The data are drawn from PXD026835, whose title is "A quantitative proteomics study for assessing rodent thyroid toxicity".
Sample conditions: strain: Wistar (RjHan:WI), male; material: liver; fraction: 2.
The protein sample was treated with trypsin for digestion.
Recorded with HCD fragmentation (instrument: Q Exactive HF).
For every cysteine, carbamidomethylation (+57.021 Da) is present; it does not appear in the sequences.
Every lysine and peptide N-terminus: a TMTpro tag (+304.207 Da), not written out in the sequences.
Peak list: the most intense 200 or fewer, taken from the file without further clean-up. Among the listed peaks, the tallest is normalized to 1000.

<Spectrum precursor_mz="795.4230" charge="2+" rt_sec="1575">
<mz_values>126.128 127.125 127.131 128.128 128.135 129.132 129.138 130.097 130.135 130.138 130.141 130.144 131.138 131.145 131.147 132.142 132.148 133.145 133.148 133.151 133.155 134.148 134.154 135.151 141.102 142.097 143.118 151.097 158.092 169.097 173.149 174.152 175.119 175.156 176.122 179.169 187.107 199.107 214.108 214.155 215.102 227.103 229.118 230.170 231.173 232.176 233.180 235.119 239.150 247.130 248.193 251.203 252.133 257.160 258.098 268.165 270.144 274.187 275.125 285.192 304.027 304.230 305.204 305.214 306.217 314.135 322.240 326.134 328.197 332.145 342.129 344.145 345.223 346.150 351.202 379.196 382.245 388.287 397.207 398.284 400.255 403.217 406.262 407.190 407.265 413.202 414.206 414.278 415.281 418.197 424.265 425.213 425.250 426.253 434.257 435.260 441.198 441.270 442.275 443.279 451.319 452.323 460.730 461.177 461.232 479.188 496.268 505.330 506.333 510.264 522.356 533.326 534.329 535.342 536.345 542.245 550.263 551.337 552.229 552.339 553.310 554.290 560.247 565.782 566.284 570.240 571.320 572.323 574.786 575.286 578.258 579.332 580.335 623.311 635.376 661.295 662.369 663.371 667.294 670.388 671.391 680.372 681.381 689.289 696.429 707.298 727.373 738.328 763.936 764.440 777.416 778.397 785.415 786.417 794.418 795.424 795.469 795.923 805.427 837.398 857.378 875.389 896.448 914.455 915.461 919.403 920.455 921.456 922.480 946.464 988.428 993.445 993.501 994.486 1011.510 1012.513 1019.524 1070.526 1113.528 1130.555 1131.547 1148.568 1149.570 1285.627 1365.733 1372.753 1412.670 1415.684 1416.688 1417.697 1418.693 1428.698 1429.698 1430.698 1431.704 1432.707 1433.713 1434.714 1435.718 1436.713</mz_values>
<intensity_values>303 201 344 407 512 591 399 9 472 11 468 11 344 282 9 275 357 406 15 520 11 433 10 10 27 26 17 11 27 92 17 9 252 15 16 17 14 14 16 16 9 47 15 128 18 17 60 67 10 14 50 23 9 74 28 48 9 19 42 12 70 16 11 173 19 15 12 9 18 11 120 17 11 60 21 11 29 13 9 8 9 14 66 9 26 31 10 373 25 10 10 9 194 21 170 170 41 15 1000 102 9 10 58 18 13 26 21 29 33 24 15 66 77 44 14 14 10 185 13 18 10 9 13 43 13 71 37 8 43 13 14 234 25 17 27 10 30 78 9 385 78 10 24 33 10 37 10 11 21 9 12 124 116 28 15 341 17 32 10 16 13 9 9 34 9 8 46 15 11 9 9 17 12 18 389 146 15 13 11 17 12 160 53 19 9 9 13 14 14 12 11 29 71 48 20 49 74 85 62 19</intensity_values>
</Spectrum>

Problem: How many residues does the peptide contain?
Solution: Peptide length = 11 residues.

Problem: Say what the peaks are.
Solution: 126.128 = reporter ion | 127.125 = reporter ion | 127.131 = reporter ion | 128.128 = reporter ion | 128.135 = reporter ion | 129.132 = reporter ion | 129.138 = reporter ion | 130.135 = reporter ion | 130.138 = reporter ion | 130.141 = reporter ion | 130.144 = reporter ion | 131.138 = reporter ion | 131.145 = reporter ion | 131.147 = reporter ion | 132.142 = reporter ion | 132.148 = reporter ion | 133.145 = reporter ion | 133.148 = reporter ion | 133.151 = reporter ion | 133.155 = reporter ion | 134.148 = reporter ion | 134.154 = reporter ion | 135.151 = reporter ion | 141.102 = internal PA-CO | 158.092 = y1-NH3 | 169.097 = internal PA | 175.119 = y1 | 176.122 = y1 M+1 | 187.107 = internal DV-CO | 199.107 = internal PE-CO | 215.102 = internal DV | 227.103 = internal PE | 229.118 = internal VE | 235.119 = internal HP | 257.160 = y2-NH3 | 268.165 = internal PAV | 274.187 = y2 | 305.214 = intact tag | 306.217 = intact tag M+1 | 326.134 = internal EDV-H2O | 328.197 = y3-NH3 | 342.129 = internal PED | 344.145 = internal EDV | 345.223 = y3 | 397.207 = internal VEPA | 414.278 = a1 | 415.281 = a1 M+1 | 424.265 = y4-H2O | 425.250 = y4-NH3 | 426.253 = y4-NH3 M+1 | 441.198 = internal PEDV | 442.275 = b1 | 443.279 = b1 M+1 | 460.730 = b5++ | 461.232 = b5++ M+1 | 479.188 = internal HPED | 510.264 = b6++ | 551.337 = a2 | 552.339 = a2 M+1 | 553.310 = y5-H2O | 554.290 = y5-NH3 | 565.782 = b7-H2O++ | 566.284 = b7-H2O++ M+1 | 570.240 = internal PEDVE | 571.320 = y5 | 572.323 = y5 M+1 | 574.786 = b7++ | 575.286 = b7++ M+1 | 579.332 = b2 | 580.335 = b2 M+1 | 623.311 = b8++ | 667.294 = internal PEDVEP | 670.388 = y6 | 671.391 = y6 M+1 | 785.415 = y7 | 786.417 = y7 M+1 | 795.424 = precursor++ | 795.923 = precursor++ M+1 | 805.427 = b4 | 896.448 = y8-H2O | 914.455 = y8 | 915.461 = y8 M+1 | 920.455 = b5 | 921.456 = b5 M+1 | 993.501 = y9-H2O | 994.486 = y9-NH3 | 1011.510 = y9 | 1012.513 = y9 M+1 | 1019.524 = b6 | 1130.555 = b7-H2O | 1148.568 = b7 | 1149.570 = b7 M+1

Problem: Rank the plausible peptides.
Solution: HHPEDVEPAVR, 99%